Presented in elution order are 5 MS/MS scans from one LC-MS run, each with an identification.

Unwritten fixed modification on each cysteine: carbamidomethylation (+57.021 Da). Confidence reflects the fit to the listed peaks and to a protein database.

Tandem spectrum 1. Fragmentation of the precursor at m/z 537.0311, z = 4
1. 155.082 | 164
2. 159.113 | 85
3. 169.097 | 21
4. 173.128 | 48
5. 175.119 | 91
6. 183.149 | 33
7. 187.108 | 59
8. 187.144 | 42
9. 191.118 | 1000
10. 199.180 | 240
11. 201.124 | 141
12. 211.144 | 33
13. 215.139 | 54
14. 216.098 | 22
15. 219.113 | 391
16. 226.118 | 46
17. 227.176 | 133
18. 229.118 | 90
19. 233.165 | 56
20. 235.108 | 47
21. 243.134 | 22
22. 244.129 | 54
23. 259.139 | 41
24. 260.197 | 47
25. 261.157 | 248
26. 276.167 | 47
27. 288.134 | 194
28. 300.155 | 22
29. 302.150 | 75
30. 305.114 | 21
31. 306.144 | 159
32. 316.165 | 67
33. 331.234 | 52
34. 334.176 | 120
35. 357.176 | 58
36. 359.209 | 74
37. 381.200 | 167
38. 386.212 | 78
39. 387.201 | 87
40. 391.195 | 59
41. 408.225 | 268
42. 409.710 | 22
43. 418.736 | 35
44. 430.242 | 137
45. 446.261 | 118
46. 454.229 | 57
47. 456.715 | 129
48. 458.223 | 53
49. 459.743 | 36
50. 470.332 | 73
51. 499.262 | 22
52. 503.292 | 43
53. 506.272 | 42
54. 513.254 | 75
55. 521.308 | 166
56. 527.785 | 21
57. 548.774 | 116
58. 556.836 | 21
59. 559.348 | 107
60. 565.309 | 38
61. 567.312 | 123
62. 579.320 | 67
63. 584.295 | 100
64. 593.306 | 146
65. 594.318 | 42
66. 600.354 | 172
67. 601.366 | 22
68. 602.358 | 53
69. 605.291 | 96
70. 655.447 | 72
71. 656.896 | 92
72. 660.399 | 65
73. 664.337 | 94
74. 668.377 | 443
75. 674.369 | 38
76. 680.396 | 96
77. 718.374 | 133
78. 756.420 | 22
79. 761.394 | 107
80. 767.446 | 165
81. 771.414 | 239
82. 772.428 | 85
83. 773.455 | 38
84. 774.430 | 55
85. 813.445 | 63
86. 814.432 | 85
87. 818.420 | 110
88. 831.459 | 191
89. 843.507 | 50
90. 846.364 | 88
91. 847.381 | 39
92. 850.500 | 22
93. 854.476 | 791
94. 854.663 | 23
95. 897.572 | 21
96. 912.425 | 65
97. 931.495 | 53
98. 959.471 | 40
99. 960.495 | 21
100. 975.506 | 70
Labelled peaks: y2 = 260.197, y3 = 331.234, y4 = 446.261, y5 = 559.348, y6 = 660.399, y7 = 774.430, y8 = 831.459, y14++ = 718.374, b5 = 579.320, b8 = 912.425, b8++ = 456.715, b9++ = 513.254, b10++ = 548.774, b11++ = 584.295, y7-H2O = 756.420, y8-H2O = 813.445, y8-NH3 = 814.432
Peptide candidates: {"KHEALMSDLAAFGNTIDALK": "strong, 90%"}
Calculated monoisotopic mass: 2144.0936 Da
Matched intensity: 14%
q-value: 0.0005
From protein: Spectrin alpha chain (PSYICH_LOCUS6512, A0A9P0G8J2)
Further peaks fit a co-eluting peptide: AFSVFLFNK [z=2] - b2 = 219.113, y2 = 261.157, b3 = 306.144, y3 = 408.225, y4 = 521.308, y5 = 668.377, y6 = 767.446, y7 = 854.476

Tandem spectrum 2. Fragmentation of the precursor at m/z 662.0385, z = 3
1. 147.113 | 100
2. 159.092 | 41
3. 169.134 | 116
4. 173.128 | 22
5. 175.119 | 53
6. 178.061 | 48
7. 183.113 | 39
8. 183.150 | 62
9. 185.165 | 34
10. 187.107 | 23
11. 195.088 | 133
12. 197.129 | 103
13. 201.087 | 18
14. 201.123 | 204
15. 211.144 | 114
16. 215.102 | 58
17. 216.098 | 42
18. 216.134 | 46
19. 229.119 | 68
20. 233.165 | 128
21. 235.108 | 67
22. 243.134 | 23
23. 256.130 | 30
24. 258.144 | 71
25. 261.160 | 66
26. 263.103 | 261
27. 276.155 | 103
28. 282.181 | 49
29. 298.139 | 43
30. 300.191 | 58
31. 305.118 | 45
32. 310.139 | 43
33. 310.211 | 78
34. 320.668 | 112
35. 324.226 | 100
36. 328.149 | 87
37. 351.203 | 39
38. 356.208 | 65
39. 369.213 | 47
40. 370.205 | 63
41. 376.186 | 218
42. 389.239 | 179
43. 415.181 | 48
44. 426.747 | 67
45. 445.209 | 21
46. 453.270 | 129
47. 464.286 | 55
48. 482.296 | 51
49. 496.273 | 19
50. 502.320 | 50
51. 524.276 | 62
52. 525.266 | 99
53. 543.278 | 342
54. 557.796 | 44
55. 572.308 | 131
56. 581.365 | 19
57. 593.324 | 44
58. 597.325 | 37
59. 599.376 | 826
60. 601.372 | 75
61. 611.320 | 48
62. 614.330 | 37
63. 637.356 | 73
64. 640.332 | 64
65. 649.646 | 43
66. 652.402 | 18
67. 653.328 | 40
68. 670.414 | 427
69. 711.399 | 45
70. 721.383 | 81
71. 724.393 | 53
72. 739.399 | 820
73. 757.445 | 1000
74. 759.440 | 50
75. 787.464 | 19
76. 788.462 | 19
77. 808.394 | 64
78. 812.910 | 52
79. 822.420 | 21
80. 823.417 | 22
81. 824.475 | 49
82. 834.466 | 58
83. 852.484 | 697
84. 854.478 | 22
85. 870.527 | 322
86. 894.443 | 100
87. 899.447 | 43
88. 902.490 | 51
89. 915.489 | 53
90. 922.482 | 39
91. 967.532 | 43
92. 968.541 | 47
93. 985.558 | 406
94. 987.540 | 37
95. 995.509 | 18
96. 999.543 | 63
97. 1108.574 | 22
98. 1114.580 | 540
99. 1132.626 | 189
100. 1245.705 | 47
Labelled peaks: y1 = 147.113, y2 = 276.155, y3 = 389.239, y4 = 502.320, y5 = 599.376, y5++ = 300.191, y6 = 670.414, y7 = 757.445, y8 = 870.527, y9 = 985.558, y10 = 1132.626, y11 = 1245.705, b2 = 216.134, b5 = 543.278, b6 = 640.332, b6++ = 320.668, b7 = 739.399, b7++ = 370.205, b8 = 852.484, b8++ = 426.747, b9 = 999.543, b10 = 1114.580, b10++ = 557.796, b11++ = 614.330, y2-H2O = 258.144, y5-H2O = 581.365, y6-H2O = 652.402, b5-H2O = 525.266, b7-H2O = 721.383, b8-H2O = 834.466, a7 = 711.399, internal PV-CO = 169.134, internal LS-CO = 173.128, internal LS-H2O = 183.113, internal PL-CO = 183.150, internal PV = 197.129, internal LS = 201.123, internal PL = 211.144, internal DL = 229.119, internal LF-CO = 233.165, internal FD-CO = 235.108, internal LE = 243.134, internal SAP = 256.130, internal LF = 261.160, internal FD = 263.103, internal APL = 282.181, internal PTE-H2O = 310.139, internal PVL = 310.211, internal PLL = 324.226, internal PTE = 328.149, internal LSAP = 369.213, internal LFD = 376.186, internal SPTE = 415.181, internal PLLE = 453.270, internal PVLFD = 572.308, internal PTEPVL = 637.356
Peptide candidates: {"KSPTEPVLFDLSAPLLEK": "very strong, 99%"}
Calculated monoisotopic mass: 1983.0928 Da
Matched intensity: 83%
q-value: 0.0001
From protein: Uncharacterized protein (PSYICH_LOCUS10994, A0A9P0D3R4)

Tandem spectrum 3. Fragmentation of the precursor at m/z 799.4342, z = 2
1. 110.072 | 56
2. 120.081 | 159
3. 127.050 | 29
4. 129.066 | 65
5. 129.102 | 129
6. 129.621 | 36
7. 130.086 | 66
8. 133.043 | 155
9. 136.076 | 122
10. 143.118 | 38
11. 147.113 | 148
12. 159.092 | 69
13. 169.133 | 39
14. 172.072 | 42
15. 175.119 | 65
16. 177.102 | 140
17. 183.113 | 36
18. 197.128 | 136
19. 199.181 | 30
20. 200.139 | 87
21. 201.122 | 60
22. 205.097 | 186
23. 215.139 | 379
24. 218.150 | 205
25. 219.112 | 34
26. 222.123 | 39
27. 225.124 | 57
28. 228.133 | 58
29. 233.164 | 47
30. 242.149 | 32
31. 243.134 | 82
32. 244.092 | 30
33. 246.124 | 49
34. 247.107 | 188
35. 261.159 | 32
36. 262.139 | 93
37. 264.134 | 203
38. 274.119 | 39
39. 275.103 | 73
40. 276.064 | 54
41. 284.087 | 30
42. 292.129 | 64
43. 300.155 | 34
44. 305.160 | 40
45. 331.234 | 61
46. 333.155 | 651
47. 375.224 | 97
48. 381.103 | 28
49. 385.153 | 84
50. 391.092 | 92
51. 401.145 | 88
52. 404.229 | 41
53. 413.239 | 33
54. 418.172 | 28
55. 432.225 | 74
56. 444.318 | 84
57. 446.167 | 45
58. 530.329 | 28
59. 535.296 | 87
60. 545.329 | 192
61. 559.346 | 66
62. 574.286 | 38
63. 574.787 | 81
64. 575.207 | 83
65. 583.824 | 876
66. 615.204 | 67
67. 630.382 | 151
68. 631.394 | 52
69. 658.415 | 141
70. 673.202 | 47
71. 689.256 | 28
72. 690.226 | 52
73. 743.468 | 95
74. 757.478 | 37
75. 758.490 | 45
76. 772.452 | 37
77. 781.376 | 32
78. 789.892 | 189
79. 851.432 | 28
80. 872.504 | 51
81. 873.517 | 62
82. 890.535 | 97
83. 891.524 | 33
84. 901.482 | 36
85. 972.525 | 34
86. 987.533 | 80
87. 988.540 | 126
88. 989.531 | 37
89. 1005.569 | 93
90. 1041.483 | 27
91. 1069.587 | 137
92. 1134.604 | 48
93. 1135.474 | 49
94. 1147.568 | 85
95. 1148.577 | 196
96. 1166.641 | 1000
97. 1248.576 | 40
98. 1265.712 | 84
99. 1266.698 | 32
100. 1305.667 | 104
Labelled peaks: y1 = 175.119, y4 = 530.329, y6 = 772.452, y8 = 972.525, y9 = 1069.587, y9++ = 535.296, y10 = 1166.641, y10++ = 583.824, y11 = 1265.712, b2 = 205.097, b3 = 333.155, b4 = 432.225, a2 = 177.102, a3 = 305.160, a4 = 404.229, immonium F = 120.081
Peptide candidates: {"GFQVPPAELEELIR": "very strong, 99%"}
Calculated monoisotopic mass: 1596.8512 Da
Matched intensity: 36%
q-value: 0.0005
From protein: Uncharacterized protein (PSYICH_LOCUS9438, A0A9P0GGM8)
Further peaks fit a co-eluting peptide: QYGNEDFLADLIAK [z=2] - y1 = 147.113, y2 = 218.150, b2 = 292.129, y3 = 331.234, y4 = 444.318, y5 = 559.346, y6 = 630.382, y7 = 743.468, y8 = 890.535, y10 = 1134.604, y12 = 1305.667

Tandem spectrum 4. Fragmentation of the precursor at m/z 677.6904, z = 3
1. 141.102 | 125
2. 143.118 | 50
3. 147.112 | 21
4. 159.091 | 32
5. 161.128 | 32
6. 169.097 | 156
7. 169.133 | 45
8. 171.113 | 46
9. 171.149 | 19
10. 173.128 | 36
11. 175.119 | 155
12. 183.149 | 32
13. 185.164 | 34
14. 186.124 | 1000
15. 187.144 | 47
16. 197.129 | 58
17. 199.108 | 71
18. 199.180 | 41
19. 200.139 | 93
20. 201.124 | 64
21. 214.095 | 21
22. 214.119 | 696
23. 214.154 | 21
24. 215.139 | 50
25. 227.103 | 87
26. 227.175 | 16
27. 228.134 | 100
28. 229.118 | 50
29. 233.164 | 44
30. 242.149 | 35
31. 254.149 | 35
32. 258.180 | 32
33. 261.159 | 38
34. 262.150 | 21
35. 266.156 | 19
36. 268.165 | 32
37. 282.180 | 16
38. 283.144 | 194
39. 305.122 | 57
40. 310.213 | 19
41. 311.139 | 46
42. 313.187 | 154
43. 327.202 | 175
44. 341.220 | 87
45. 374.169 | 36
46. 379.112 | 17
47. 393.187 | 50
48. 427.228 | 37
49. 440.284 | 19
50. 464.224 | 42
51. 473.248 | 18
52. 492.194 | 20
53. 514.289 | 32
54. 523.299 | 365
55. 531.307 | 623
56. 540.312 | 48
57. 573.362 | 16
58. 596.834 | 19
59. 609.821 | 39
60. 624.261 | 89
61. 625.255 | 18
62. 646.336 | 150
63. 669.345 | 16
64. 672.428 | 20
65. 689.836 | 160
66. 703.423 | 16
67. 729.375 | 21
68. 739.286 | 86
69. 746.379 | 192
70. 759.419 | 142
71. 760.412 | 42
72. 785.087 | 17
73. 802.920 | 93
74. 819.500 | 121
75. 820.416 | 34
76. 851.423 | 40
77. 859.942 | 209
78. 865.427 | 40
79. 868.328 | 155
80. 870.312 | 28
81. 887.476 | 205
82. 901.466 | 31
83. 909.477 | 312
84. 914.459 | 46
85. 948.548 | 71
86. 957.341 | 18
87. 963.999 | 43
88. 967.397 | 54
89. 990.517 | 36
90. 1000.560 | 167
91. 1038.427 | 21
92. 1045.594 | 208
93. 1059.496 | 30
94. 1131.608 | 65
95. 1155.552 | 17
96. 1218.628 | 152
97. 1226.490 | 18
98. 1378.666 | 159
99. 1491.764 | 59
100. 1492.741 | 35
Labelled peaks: y1 = 175.119, y4 = 531.307, y4++ = 266.156, y5 = 646.336, y6 = 759.419, y7 = 887.476, y8 = 1000.560, y9 = 1131.608, y10 = 1218.628, y10++ = 609.821, y11 = 1378.666, y11++ = 689.836, y12++ = 746.379, y13++ = 802.920, y14++ = 859.942, y15++ = 909.477, b2 = 214.119, b3 = 313.187, b4 = 427.228, b5 = 540.312, y14-NH3++ = 851.423, a2 = 186.124, internal LL-CO = 199.180, internal NL-CO = 200.139, internal ID-CO = 201.124, internal LQ-CO = 214.154, internal LL = 227.175, internal NL = 228.134, internal ID = 229.118, internal LQ = 242.149, internal VNL = 327.202, internal NLL = 341.220, internal CSM = 379.112, internal VNLL = 440.284, internal LCSM = 492.194
Peptide candidates: {"NVVNLLCSMLQIDPMKR": "very strong, 99%"}
Calculated monoisotopic mass: 2030.0475 Da
Matched intensity: 62%
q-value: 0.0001
From protein: non-specific serine/threonine protein kinase (PSYICH_LOCUS3172, A0A9P0G519)
Further peaks fit a co-eluting peptide: ITIFQSLGMAVEDCAMSR [z=3] - b2 = 215.139, y2 = 262.150, y5 = 624.261, y6 = 739.286, y7 = 868.328, y8 = 967.397, y11 = 1226.490

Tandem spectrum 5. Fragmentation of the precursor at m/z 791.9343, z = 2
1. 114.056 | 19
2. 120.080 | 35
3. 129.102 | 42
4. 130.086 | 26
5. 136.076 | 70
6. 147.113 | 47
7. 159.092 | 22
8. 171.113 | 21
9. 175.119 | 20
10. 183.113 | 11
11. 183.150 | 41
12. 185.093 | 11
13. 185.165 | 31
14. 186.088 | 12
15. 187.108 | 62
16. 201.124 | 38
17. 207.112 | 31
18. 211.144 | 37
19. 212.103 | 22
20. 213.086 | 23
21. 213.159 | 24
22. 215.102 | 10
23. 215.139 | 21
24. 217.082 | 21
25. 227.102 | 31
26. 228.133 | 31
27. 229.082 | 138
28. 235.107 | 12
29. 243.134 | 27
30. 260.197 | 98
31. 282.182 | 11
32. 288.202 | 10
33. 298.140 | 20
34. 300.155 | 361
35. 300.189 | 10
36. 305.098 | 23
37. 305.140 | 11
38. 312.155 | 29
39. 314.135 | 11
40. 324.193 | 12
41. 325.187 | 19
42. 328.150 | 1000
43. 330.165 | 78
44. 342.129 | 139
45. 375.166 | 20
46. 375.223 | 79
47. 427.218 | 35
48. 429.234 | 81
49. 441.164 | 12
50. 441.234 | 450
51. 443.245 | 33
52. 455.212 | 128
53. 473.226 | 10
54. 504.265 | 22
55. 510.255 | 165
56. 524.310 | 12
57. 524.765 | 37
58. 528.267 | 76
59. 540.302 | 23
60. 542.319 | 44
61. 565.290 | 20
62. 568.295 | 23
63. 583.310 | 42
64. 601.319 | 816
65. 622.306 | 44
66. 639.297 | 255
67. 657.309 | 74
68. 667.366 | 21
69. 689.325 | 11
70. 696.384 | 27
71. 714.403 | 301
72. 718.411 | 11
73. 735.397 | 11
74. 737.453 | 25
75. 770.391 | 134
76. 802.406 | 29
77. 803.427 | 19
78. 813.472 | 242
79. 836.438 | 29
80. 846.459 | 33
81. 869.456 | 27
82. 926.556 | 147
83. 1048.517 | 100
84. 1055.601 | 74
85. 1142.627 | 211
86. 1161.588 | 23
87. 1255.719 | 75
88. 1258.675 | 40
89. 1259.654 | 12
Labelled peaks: y1 = 147.113, y2 = 260.197, y3 = 375.223, y4 = 504.265, y5 = 601.319, y6 = 714.403, y7 = 813.472, y8 = 926.556, y9 = 1055.601, y10 = 1142.627, y11 = 1255.719, b1 = 114.056, b2 = 229.082, b3 = 328.150, b4 = 441.234, b5 = 528.267, b6 = 657.309, b7 = 770.391, b8 = 869.456, y1-H2O = 129.102, y1-NH3 = 130.086, y5-H2O = 583.310, y6-H2O = 696.384, b5-H2O = 510.255, b6-H2O = 639.297, a3 = 300.155, internal LS-H2O = 183.113, internal LP-CO = 183.150, internal VL-CO = 185.165, internal DV-CO = 187.108, internal LS = 201.124, internal LP = 211.144, internal VL = 213.159, internal DV = 215.102, internal EI-CO = 215.139, internal SE = 217.082, internal PE = 227.102, internal EI = 243.134, internal VLS-H2O = 282.182, internal VLS = 300.189, internal LSE-H2O = 312.155, internal LSE = 330.165, internal PED = 342.129, internal VLSE = 429.234, internal LPED = 455.212
Peptide candidates: {"(ac)-ADVLSEIVLPEDLK": "very strong, 99%"}
Calculated monoisotopic mass: 1581.8502 Da
Matched intensity: 84%
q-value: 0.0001
From protein: Mitochondrial fission 1 protein (PSYICH_LOCUS608, A0A9P0CC70)
Further peaks fit a co-eluting peptide: DSIPNYLSNLPIPDTIGGWFR [z=3] - y1 = 175.119, y4 = 565.290, y5 = 622.306, y6 = 735.397, y7 = 836.438, y9 = 1048.517

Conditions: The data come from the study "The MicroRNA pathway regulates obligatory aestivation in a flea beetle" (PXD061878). Sampled organism(s): Psylliodes chrysocephalus. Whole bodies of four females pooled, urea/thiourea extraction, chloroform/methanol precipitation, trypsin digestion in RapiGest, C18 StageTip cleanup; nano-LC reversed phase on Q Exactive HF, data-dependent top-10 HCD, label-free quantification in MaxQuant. The sample: material: whole body, adult females (pool of 4). Protein cleavage by trypsin. Fragmentation type: HCD.